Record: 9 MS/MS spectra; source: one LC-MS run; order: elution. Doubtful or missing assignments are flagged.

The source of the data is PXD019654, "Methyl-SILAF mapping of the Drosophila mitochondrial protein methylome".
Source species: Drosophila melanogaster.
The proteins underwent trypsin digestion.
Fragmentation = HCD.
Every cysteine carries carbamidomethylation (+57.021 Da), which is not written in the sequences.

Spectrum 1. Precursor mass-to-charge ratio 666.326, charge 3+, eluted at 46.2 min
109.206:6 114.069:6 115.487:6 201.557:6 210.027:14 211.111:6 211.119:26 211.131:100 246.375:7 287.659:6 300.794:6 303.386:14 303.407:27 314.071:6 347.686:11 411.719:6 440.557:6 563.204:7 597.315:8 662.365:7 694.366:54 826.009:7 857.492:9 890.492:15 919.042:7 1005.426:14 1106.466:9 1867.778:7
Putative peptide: AREASSNSSDTPVPPSTHR via the M+1 peak
Posterior probability: 0.60
Marked peaks:
ion	m/z
b2-NH3	211.119
y6^2	347.686
y5	597.315
y6	694.366
y8	890.492
b10	1005.426
b11	1106.466

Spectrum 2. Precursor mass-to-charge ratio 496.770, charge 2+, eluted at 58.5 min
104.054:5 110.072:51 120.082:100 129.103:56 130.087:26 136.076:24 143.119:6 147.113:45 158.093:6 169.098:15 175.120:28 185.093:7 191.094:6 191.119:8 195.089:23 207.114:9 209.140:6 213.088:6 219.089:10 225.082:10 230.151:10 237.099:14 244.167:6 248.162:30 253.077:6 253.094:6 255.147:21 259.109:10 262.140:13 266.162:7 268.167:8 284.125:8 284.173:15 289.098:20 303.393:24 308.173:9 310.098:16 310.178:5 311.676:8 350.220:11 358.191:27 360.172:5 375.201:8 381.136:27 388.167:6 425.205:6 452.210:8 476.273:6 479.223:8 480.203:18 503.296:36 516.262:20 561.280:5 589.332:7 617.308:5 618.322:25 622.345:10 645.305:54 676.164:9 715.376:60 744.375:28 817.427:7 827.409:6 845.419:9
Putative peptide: RMLDEVTK via the M+1 peak
Posterior probability: 0.95
Marked peaks:
ion	m/z
immonium M	104.054
y1-H2O	129.103
y1-NH3	130.087
y1	147.113
y2-H2O	230.151
y2	248.162
y4	476.273
b4	516.262
a5	617.308
b5	645.305
b6	744.375
a7	817.427
b7-H2O	827.409
b7	845.419

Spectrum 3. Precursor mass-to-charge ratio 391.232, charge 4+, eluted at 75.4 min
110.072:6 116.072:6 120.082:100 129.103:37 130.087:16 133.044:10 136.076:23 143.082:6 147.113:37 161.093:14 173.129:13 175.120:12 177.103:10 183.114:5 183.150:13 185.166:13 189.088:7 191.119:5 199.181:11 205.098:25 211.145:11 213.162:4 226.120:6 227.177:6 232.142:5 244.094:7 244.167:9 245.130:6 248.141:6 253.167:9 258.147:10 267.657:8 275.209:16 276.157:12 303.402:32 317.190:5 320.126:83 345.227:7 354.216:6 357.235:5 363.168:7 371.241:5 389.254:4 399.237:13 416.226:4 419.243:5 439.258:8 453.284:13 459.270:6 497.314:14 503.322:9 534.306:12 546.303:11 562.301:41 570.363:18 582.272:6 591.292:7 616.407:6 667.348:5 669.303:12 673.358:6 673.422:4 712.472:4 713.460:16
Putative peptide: LREYVTSPIIN[Deamidated]KK
Posterior probability: 0.70
Marked peaks:
ion	m/z
y1-H2O	129.103
y1-NH3	130.087
immonium Y	136.076
y1	147.113
b3-H2O^2	191.119
b2-NH3	253.167
y2	275.209
y6^2	357.235
a3	371.241
b3	399.237
b7-H2O^2	416.226
internal-PIIN[Deamidated]	439.258
y4	503.322
a4	534.306
b4	562.301
y5	616.407
y6	713.460

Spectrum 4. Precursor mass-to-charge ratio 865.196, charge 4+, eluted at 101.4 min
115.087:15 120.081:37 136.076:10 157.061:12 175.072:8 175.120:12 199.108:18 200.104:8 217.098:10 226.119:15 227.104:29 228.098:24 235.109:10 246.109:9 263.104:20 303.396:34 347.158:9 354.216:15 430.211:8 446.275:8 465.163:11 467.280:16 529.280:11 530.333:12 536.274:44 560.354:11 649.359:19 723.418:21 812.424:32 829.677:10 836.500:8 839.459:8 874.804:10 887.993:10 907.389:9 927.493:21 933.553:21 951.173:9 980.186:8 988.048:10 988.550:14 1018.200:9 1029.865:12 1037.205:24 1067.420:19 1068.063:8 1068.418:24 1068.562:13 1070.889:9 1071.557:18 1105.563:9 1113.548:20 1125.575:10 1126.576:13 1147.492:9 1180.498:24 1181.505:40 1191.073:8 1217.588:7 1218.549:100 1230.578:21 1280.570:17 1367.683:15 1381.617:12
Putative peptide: AAPEPQKPASSAADCSLVCRPSELPIYGSLRK via the M+2 peak
Posterior probability: 0.90
Marked peaks:
ion	m/z
a2	115.087
immonium Y	136.076
y8^2	467.280
y5	560.354
y6	723.418
y7	836.500
y15^2	887.993
y8	933.553
y17^2	988.048
y17^2+i	988.550
y28^3	1029.865
y18^2	1068.063
y18^2+i	1068.562
y19^2	1125.575
y25^2	1367.683

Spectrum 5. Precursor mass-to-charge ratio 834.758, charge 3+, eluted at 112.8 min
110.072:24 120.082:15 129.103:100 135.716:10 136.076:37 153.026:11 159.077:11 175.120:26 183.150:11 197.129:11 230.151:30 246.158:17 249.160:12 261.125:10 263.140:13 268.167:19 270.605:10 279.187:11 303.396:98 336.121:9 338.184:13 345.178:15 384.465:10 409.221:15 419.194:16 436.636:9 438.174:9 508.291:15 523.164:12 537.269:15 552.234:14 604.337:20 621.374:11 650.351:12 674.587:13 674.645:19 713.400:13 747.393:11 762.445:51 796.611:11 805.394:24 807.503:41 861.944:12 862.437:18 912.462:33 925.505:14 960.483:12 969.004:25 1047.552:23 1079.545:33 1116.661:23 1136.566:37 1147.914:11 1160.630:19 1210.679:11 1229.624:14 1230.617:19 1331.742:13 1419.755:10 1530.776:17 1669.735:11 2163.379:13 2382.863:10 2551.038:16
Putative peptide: TKDGYLTLGTGSDVQFVDLCRR via the M+1 peak
Posterior probability: 0.90
Marked peaks:
ion	m/z
immonium F	120.082
immonium Y	136.076
y1	175.120
b2	230.151
internal-DGY	336.121
b3	345.178
y4	604.337
y14^2	805.394
y15^2	861.944
y16^2	912.462
y17-NH3^2	960.483
y17^2	969.004
y20^2	1136.566

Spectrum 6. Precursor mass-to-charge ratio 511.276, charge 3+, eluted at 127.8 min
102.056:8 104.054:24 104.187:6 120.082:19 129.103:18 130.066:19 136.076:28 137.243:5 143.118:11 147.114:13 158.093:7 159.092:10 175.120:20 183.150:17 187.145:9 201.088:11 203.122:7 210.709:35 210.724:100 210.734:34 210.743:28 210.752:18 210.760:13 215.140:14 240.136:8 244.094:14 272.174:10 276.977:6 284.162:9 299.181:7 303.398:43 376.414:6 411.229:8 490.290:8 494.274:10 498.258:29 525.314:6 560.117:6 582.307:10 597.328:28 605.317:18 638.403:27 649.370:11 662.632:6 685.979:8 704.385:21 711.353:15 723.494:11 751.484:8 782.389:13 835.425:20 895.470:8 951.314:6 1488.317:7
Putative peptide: SPIAEVVMVDTLEK via the M+1 peak
Posterior probability: 0.99
Marked peaks:
ion	m/z
immonium E	102.056
immonium M	104.054
y1-H2O	129.103
y1	147.114
y4	490.290
b5	498.258
b6	597.328
y5	605.317
y6	704.385
y7	835.425

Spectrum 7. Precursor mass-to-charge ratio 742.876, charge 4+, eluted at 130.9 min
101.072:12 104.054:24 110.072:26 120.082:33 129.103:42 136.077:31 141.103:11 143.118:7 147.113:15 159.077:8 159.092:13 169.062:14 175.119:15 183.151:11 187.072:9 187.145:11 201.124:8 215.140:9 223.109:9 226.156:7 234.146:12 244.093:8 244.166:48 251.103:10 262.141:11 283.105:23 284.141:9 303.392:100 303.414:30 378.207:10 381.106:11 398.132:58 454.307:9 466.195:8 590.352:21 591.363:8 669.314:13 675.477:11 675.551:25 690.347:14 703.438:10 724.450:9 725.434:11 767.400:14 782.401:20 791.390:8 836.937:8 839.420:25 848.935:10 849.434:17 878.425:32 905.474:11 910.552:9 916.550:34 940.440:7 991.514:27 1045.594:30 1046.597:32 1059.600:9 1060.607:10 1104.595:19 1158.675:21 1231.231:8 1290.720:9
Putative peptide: FAAHNQLGPM[Oxidation]NVLWMHLISTGQEAASK via the M+1 peak
Posterior probability: 0.40
Could also be: FAAHNQLGPMNVLWM[Oxidation]HLISTGQEAASK via the M+1 peak 0.35; FAAHNQLGPMNVLW[Oxidation]MHLISTGQEAASK via the M+1 peak 0.15
Marked peaks, taking the likeliest candidate:
ion	m/z
immonium Q	101.072
immonium M	104.054
immonium H	110.072
immonium F	120.082
y1-H2O	129.103
y1	147.113
immonium W	159.092
y2	234.146
b6	669.314
y7	690.347
b7	782.401
y8	791.390
b8	839.420
y9	878.425
y10	991.514
y11	1104.595

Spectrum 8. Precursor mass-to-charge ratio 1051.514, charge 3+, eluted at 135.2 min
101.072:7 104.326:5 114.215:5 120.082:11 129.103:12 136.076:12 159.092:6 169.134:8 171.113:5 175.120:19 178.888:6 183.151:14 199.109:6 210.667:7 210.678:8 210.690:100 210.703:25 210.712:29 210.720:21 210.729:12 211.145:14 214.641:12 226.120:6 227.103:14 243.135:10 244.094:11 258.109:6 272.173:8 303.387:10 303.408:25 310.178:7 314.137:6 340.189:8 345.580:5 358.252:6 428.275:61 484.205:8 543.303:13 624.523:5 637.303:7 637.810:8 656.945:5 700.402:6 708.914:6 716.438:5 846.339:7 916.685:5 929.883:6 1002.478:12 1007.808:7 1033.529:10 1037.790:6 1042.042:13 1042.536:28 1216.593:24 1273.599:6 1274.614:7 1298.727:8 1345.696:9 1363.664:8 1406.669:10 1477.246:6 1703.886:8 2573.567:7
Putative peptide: LPESSTIEEFKQNLFDGVDMVNDDPRR via the M+1 peak
Posterior probability: 0.90
Marked peaks:
ion	m/z
immonium Q	101.072
immonium F	120.082
y1	175.120
a2	183.151
b2	211.145
y3^2	214.641
internal-PES	314.137
b3	340.189
y3	428.275
y4	543.303
y11^2	637.303
y11^2+i	637.810
y8	1002.478
y11	1273.599
y24^2	1406.669

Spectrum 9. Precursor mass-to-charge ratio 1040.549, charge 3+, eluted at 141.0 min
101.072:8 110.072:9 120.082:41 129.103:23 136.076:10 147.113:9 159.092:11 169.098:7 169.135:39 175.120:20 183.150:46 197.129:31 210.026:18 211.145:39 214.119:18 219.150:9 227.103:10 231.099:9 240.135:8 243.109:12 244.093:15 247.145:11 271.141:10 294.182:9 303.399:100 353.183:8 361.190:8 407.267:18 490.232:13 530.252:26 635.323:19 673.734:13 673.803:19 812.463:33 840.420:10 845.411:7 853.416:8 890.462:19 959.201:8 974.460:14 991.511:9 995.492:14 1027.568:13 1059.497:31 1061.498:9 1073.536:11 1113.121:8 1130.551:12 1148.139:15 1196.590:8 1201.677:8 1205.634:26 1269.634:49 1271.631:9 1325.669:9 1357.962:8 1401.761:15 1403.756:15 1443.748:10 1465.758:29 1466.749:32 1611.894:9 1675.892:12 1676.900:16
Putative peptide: FVNEIDAGQVGVNVPIPVPLPM[Oxidation]FSFTGTR via the M+2 peak
Posterior probability: 0.90
Marked peaks:
ion	m/z
immonium Q	101.072
immonium F	120.082
y1	175.120
a2	219.150
internal-DAG	244.093
b2	247.145
internal-GVN	271.141
internal-PVP	294.182
b3	361.190
internal-VPIP	407.267
b4	490.232
y9^2	530.252
y11^2	635.323
b9	974.460
y9-CH4SO	995.492
y9	1059.497
b10	1073.536
b11	1130.551
y11-CH4SO	1205.634
y11	1269.634
y13-CH4SO	1401.761
y13	1465.758
y13+i	1466.749
y15-CH4SO	1611.894
y15	1675.892
y15+i	1676.900